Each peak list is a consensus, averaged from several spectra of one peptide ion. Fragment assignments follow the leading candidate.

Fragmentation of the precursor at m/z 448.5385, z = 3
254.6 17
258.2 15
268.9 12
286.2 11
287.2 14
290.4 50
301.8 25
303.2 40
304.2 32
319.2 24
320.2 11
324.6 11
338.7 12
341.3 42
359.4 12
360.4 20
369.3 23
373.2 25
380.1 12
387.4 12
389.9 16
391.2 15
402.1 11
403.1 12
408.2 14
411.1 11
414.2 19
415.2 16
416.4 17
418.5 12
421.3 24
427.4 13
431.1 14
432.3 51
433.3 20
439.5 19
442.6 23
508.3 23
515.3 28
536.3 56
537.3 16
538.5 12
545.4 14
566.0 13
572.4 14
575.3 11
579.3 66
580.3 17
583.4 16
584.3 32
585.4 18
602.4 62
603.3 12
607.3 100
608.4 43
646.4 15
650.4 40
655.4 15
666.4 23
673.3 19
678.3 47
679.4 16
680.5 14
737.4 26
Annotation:
- y2, 303.2
- y3, 432.3
- y4, 579.3
- y4^2, 290.4
- y5, 666.4
- y6, 737.4
- y6^2, 369.3
- b2, 258.2
- b3, 373.2
- b4, 536.3
- b4^2, 268.9
- b5, 607.3
- b6, 678.3
- y3-H2O, 414.2
- y3+i, 433.3
- b4+i, 537.3
- y4+i, 580.3
- b5+i, 608.4
- b6+i, 679.4
First choice: TRDYAASM(ox)EQR
ID confidence: 99%
Mods: oxidation on M8
Calculated mass: 1342.5936 Da
Intensity explained: 44%
Residues the ladder does not order: T1-R2, Q10-R11

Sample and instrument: The sample material stems from Escherichia coli. Spectra were acquired by HCD fragmentation. Low-resolution MS/MS; allow 0.5 m/z on fragment masses.